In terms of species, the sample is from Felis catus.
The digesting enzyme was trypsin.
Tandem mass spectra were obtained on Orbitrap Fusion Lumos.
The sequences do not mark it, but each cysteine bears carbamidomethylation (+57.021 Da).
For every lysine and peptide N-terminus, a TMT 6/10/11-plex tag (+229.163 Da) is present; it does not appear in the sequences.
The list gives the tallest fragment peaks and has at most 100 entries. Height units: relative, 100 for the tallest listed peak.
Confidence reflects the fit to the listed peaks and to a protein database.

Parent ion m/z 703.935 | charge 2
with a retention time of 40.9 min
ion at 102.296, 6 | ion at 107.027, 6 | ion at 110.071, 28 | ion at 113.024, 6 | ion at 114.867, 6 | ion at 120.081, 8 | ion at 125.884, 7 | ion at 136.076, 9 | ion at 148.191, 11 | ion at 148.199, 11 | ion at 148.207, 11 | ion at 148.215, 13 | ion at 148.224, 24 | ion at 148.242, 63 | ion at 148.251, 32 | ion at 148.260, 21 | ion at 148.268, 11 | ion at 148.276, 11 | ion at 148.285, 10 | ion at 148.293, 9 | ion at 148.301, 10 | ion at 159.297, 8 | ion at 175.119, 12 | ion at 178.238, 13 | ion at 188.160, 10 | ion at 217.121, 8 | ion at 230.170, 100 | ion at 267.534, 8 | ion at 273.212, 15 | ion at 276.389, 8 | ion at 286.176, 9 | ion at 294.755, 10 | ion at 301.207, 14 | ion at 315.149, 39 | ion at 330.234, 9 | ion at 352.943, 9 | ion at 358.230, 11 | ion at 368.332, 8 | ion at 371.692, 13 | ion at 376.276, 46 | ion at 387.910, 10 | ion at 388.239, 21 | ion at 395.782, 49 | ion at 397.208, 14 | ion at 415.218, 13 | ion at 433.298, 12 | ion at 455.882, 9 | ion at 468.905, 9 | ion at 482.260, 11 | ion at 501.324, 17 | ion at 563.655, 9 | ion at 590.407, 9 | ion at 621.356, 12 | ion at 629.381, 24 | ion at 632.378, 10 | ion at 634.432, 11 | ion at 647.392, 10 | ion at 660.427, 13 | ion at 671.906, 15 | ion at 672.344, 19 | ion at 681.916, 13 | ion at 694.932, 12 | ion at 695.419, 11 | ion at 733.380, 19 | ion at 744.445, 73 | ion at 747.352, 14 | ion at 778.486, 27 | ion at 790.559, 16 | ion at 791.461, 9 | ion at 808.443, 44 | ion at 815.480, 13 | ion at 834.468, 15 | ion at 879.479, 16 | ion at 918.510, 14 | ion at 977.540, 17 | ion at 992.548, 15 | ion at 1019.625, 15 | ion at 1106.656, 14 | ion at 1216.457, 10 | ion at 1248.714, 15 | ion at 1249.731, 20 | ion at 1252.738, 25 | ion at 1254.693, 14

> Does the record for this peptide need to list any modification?
No reportable modification.

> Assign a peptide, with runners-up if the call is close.
ASLQSTTLK
Probability correct: 0.99

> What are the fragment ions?
230.170,cleaved tag
273.212,a1
301.207,b1
376.276,y1
388.239,b2
501.324,b3
590.407,y3
629.381,b4
694.932,p-H2O^2
695.419,p-NH3^2
778.486,y5
918.510,b7
1019.625,y7
1106.656,y8

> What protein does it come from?
ASPSCR1 tether for SLC2A4, UBX domain containing (ASPSCR1, A0ABI7Y162), residues 119 to 127.

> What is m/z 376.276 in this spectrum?
Ion: y1. m/z: 376.276. Corresponds to the last residue (K), charge 1+.